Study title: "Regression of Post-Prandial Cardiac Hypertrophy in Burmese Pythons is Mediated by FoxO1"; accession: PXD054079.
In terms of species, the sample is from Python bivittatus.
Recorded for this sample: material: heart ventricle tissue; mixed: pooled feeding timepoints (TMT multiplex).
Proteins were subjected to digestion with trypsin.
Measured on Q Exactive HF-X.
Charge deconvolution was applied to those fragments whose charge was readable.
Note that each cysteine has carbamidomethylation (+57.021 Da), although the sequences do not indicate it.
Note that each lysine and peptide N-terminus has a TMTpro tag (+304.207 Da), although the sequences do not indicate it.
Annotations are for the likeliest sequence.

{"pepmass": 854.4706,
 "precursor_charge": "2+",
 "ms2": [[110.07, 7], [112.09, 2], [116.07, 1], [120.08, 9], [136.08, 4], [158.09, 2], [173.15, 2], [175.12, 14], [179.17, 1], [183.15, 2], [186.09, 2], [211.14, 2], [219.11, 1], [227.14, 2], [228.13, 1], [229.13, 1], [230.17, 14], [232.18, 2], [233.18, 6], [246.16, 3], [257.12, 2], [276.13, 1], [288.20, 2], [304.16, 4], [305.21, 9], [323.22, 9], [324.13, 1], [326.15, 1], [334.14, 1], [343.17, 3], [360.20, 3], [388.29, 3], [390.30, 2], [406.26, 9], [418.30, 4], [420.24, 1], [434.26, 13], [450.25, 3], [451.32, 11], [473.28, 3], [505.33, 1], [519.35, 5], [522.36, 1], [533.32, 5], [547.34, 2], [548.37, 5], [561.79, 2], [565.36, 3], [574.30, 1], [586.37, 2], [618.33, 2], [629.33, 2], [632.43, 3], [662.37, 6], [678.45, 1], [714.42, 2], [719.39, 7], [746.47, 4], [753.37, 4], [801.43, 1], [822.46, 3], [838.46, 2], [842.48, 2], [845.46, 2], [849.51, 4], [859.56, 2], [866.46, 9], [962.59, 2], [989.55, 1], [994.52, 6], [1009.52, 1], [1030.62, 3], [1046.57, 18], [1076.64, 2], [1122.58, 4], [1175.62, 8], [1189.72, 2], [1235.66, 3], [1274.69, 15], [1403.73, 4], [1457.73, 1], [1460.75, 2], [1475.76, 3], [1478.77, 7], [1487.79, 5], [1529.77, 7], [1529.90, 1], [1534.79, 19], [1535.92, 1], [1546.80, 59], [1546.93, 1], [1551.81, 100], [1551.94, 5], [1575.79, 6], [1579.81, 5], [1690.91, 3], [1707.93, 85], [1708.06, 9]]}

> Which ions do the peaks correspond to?
175.12 y_1
246.16 y_2
360.20 y_3
473.28 y_4
586.37 y_5
714.42 y_6
842.48 y_7
989.55 y_8
1046.57 y_9
1175.62 y_10
1274.69 y_11
434.26 b_1
533.32 b_2
662.37 b_3
719.39 b_4
866.46 b_5
994.52 b_6
1122.58 b_7
1235.66 b_8
158.09 y_1-17
229.13 y_2-17
343.17 y_3-17
406.26 a_1
505.33 a_2
838.46 a_5
845.46 precursor-18(2+)
1707.93 precursor
334.14 int EGF
112.09 R-17 immonium
120.08 F immonium
305.21 cleaved tag

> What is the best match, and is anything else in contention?
- EVEGFQQLLNAR - 99%

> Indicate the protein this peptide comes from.
Vacuolar protein sorting-associated protein 52 homolog (VPS52, A0A9F2RCH6), residues 616 to 627.

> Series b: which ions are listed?
b1, b2, b3, b4, b5, b6, b7 and b8.

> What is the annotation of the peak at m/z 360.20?
The peak at m/z 360.20 belongs to y_3, i.e. the last 3 residues (NAR), charge 1+.

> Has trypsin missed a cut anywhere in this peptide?
It has none.